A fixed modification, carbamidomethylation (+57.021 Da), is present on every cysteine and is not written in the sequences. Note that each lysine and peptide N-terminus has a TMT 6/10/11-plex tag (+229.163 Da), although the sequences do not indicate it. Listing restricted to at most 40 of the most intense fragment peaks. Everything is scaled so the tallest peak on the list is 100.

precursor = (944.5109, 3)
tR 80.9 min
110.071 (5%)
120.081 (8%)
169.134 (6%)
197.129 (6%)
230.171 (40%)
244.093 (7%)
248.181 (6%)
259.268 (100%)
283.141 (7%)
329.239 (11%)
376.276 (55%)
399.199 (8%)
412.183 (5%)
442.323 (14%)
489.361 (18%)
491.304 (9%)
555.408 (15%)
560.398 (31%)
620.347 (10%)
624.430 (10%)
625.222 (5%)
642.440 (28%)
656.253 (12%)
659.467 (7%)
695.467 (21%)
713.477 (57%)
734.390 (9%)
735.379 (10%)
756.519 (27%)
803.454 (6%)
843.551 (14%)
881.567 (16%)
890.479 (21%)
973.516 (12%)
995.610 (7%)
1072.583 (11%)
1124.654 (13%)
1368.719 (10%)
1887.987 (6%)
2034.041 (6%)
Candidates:
1) VIISAPANEEDITIVM[Oxidation]GVNEDK (99%)
PTMs: oxidation on M16
Cleavages seen: 14 of 21
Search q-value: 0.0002
Source protein: Glyceraldehyde-3-phosphate dehydrogenase 1 (gapA, P09124)
Order taken from the database: P6-A7, E10-D11, I12-M16, G17-V18
Matched peaks: whole tag (230.171); int NE (244.093); int PAN (283.141); b1+ (329.239); y1+ (376.276); int PANE (412.183); b2+ (442.323); y2+ (491.304); b3+ (555.408); y3+ (620.347); b4-H2O+ (624.430); b4+ (642.440); int PANEED (656.253); b5-H2O+ (695.467); b5+ (713.477); y4+ (734.390); b7+ (881.567); y6+ (890.479); y7-CH4SO+ (973.516); b8+ (995.610); y8-CH4SO+ (1072.583); b9+ (1124.654); b11+ (1368.719)

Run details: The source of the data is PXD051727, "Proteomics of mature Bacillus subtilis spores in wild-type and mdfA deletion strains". The sample material stems from Bacillus subtilis PY79. The proteins had been digested by trypsin. Data acquired on Orbitrap Fusion.